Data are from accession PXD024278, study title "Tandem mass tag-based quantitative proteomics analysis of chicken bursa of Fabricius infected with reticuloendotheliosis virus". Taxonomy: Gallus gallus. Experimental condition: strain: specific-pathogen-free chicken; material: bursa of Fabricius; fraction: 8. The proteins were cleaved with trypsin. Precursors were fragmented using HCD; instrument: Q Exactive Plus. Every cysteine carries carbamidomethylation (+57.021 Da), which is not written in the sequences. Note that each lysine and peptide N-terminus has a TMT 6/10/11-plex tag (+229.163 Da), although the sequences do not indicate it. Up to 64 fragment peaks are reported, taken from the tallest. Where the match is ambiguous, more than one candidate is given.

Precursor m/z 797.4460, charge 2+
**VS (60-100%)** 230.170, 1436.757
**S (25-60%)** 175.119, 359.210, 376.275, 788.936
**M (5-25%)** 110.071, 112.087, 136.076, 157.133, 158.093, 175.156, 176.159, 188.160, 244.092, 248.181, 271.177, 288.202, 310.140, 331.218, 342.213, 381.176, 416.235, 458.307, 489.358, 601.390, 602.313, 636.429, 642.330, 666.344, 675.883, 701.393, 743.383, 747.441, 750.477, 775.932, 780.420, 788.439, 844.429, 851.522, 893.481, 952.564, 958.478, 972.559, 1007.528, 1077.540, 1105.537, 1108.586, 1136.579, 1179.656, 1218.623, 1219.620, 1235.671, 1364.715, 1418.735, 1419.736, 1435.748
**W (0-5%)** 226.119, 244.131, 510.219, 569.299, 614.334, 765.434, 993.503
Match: EGPETTNFIK - 0.99
Mods: only the fixed ones
Chemical formula: C66[13C]8H118N14[15N]2O22
Error: -2.6 ppm
Matched intensity: 48%
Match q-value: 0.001
Protein: Cell division cycle 45 (CDC45, A0A8V0ZSM4)
Position in protein: 390-399
Species: Gallus gallus
Stretches of unproven order: P3-E4
Fragment matches: whole tag at 230.170, a1 at 331.218, b1 at 359.210, y1 at 376.275, b2 at 416.235, y2 at 489.358, a4 at 614.334, y3 at 636.429, b4 at 642.330, b5 at 743.383, y4 at 750.477, prec-H2O++ at 788.439, prec-NH3++ at 788.936, b6 at 844.429, y5 at 851.522, y6 at 952.564, b7 at 958.478, a8 at 1077.540, b8 at 1105.537, b9 at 1218.623, b9 isotope at 1219.620, y9 at 1235.671